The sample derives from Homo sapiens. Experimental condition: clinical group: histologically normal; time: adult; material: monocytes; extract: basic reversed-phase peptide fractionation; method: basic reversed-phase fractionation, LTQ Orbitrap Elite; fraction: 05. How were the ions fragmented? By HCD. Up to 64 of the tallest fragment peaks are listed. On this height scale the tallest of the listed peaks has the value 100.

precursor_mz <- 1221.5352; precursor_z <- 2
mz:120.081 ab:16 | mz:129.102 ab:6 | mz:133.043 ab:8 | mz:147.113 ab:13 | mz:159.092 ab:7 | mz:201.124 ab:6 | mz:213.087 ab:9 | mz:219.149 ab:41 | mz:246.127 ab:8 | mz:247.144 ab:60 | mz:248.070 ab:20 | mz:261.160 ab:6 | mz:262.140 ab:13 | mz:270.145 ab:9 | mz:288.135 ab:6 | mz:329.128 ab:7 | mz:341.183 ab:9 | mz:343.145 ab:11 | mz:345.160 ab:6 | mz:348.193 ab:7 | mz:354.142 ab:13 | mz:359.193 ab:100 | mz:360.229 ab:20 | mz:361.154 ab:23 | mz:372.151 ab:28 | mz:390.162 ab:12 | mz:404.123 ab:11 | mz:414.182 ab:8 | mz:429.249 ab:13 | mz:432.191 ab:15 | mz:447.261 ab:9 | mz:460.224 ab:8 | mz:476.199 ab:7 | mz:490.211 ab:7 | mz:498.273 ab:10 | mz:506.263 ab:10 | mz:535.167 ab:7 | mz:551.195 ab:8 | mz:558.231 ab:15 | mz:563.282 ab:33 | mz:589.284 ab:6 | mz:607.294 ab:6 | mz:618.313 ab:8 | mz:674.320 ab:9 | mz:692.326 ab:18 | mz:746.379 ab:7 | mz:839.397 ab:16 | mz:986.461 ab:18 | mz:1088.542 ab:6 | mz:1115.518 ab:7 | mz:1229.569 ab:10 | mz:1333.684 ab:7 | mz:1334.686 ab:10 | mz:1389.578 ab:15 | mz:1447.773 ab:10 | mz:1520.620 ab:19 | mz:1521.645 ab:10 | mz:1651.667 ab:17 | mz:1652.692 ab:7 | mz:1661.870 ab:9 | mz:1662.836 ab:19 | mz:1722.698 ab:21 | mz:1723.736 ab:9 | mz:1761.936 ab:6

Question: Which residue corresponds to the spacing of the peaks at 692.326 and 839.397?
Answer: The observed gap, 147.071, agrees with the residue mass of phenylalanine (F), 147.068.

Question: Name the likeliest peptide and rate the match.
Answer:
1. VFLSC[Carbamidomethyl]IAMMC[Carbamidomethyl]NEFFEGFPDK (confidence 99%)

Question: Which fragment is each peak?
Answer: [(120.08, "Imm-F"), (129.10, "y(1)-18"), (133.04, "Imm-C(cam)"), (147.11, "y(1)"), (201.12, "internal LS"), (213.09, "internal PD"), (219.15, "a(2)"), (247.14, "b(2)"), (248.07, "internal SC[Carbamidomethyl]"), (261.16, "internal FL"), (262.14, "y(2)"), (341.18, "y(3)-18"), (343.15, "internal LSC[Carbamidomethyl]-18"), (345.16, "internal C[Carbamidomethyl]IA"), (348.19, "internal FLS"), (359.19, "y(3)"), (360.23, "b(3)"), (361.15, "internal LSC[Carbamidomethyl]"), (404.12, "internal C[Carbamidomethyl]NE"), (429.25, "b(4)-18"), (432.19, "internal SC[Carbamidomethyl]IA"), (447.26, "b(4)"), (476.20, "internal C[Carbamidomethyl]IAM"), (506.26, "y(4)"), (535.17, "internal MC[Carbamidomethyl]NE"), (551.20, "internal C[Carbamidomethyl]NEF"), (563.28, "y(5)"), (589.28, "b(5)-18"), (607.29, "b(5)"), (674.32, "y(6)-18"), (692.33, "y(6)"), (839.40, "y(7)"), (986.46, "y(8)"), (1389.58, "y(11)"), (1520.62, "y(12)"), (1651.67, "y(13)"), (1722.70, "y(14)")]

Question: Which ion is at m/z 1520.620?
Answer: m/z 1520.620, ion y(12), the last 12 residues (MCNEFFEGFPDK), charge 1+.